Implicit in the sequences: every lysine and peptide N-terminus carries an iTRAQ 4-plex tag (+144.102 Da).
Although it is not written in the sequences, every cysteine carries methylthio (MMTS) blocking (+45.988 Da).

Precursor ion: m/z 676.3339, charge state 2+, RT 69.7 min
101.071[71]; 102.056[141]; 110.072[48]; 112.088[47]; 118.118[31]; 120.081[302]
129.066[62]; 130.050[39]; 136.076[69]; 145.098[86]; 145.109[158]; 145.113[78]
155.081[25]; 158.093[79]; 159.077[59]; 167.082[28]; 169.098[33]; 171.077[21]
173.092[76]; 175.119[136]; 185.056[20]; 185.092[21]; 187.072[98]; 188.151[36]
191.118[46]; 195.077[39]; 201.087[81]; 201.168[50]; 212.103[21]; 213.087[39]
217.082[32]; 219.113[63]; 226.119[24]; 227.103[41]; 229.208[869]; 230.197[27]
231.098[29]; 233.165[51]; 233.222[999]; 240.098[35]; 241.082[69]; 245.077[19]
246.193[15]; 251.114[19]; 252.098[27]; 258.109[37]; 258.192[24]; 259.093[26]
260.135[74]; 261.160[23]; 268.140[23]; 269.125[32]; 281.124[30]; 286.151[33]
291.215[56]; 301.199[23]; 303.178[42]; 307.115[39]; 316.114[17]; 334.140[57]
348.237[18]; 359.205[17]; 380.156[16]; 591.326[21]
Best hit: LFADAEEEQR
Estimated confidence: probable, 90%
Calculated monoisotopic mass: 1350.6537 Da
Explained intensity: 22%
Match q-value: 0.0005
Organism: Mus musculus
Precursor neutral mass: 1350.653 Da
Residues whose order the peaks leave open: F2-D4, A5-E8
Assignments: Imm-F at 120.081 | cleaved tag at 145.109 | Imm-E at 102.056 | y1 at 175.119 | y1-NH3 at 158.093 | Imm-Q at 101.071 | Imm-R-NH3 at 112.088 | y2 at 303.178 | y2-NH3 at 286.151 | a1 at 230.197 | b1 at 258.192 | b4 at 591.326

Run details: The sample originates from Mus musculus. Sample conditions: strain: 129S1 background; material: striatal synaptosomes; itraq channels: wild type and Igf2 enhancer knockout striatum pools. Protein digestion was performed with trypsin. Instrument: Q Exactive.